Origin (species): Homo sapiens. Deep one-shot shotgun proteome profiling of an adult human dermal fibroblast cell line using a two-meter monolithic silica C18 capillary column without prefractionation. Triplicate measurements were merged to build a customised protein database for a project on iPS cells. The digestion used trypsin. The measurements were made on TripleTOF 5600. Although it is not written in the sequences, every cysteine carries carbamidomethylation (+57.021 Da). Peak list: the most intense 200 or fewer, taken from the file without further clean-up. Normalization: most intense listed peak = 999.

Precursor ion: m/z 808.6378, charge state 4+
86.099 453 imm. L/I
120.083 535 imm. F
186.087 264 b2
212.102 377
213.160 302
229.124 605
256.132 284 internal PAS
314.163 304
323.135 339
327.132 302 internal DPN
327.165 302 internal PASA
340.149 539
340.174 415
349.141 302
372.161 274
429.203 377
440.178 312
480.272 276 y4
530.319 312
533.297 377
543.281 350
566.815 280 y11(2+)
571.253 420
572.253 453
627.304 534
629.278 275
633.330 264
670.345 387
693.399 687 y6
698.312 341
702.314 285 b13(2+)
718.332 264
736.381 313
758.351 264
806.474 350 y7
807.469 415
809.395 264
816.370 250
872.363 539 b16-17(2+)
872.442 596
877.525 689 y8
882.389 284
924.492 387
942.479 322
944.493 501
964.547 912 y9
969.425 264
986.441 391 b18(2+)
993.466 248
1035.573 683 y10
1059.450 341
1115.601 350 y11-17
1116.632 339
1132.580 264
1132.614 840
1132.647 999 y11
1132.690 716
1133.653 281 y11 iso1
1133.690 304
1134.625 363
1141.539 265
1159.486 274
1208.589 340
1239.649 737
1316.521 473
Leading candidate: QGSTTDNACHLFAELDPNQPASAIVNFVSK
Match probability: 90%
Other candidates: none close
Modified residues: only the fixed ones; Molecular formula: C139H215N39O48S; Monoisotopic mass: 3230.5302 Da; Error: -2.5 ppm; Share of listed intensity explained: 34%; Backbone bonds with an ion: 10 of 29; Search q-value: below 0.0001; Protein match: Tensin-1 (TNS1, Q9HBL0); Protein's organism: Homo sapiens